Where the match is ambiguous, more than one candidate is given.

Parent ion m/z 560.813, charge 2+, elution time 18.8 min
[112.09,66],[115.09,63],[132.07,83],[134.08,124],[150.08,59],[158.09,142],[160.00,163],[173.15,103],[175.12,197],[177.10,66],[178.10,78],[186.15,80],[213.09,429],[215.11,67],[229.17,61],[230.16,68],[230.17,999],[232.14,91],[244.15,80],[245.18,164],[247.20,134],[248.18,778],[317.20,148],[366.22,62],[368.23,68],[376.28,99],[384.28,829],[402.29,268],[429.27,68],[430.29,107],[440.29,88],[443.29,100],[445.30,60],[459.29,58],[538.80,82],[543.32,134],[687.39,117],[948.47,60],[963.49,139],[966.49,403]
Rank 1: (tmt)-SIEQTTGR - 0.99
Molecular formula: C43[13C]4H82N13[15N]O17
Calculated mass: 1119.6087 Da
Matched intensity: 32%
Bonds covered: 5 of 7
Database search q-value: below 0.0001
Ions assigned: 175.12 y1 +R, 232.14 y2 +G, 317.20 b1 +(tmt)-S, 430.29 b2 +I, 687.39 b4 +EQ, 158.09 y1-NH3, 215.11 y2-NH3, 402.29 a2, 112.09 imm R-NH3, 230.17 whole tag

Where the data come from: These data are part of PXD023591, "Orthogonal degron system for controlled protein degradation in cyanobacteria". Sample from Synechococcus elongatus PCC 7942 = FACHB-805. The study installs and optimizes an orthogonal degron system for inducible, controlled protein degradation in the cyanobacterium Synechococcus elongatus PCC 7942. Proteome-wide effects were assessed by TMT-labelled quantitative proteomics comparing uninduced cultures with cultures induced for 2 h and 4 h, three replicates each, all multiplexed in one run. Sample conditions: strain: PCC 7942; method: TMT labelling, nanoLC-MS/MS Q Exactive HF-X, HCD DDA; mixed conditions: uninduced, 2 h induced, 4 h induced degron system (3 replicates each). Digestion of the proteins employed trypsin.